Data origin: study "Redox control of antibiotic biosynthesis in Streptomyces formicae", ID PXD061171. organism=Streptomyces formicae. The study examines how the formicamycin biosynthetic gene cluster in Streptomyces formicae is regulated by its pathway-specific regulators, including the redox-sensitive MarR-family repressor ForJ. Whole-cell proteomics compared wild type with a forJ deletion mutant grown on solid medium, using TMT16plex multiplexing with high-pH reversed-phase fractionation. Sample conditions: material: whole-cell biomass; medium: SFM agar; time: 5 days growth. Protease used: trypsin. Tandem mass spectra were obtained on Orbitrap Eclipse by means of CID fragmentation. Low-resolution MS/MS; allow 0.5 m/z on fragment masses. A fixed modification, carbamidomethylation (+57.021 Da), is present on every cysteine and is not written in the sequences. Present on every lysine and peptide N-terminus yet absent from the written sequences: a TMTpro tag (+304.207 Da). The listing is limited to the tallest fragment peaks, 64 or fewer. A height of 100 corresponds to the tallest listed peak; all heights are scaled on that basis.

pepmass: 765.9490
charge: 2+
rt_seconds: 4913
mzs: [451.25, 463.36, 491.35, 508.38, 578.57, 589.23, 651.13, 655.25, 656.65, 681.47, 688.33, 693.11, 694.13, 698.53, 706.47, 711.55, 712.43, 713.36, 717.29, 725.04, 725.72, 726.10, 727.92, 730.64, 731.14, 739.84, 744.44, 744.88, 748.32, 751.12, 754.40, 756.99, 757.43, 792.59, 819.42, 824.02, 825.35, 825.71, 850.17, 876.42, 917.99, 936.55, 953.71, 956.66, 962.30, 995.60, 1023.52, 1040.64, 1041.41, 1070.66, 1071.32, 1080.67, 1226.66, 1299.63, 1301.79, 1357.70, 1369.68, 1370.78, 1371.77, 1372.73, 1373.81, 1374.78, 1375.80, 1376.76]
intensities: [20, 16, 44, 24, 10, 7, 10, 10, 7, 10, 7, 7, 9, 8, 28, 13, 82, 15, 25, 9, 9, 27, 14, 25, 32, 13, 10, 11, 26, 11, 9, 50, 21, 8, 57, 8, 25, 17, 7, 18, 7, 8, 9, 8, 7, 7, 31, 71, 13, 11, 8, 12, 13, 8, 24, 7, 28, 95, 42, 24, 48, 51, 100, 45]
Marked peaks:
y1: 451.25
a1: 463.36
b1: 491.35
y2: 508.38
b3-H2O: 688.33
b3: 706.47
y4: 712.43
y4 iso1: 713.36
precursor-H2O 2+: 756.99
b4: 819.42
b5: 876.42
y6-NH3: 936.55
y6: 953.71
a6: 995.60
b6: 1023.52
y7: 1040.64
b7: 1080.67
Top candidate: WSQLGFGK, high
PTMs: only the fixed ones
Formula: C60[13C]14H113N13[15N]4O17
Monoisotopic mass: 1529.8851 Da
Precursor error: -1.1 ppm
Cleavages seen: 7 of 7
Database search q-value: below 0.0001
Precursor neutral mass: 1529.883 Da
Residues whose order the peaks leave open: none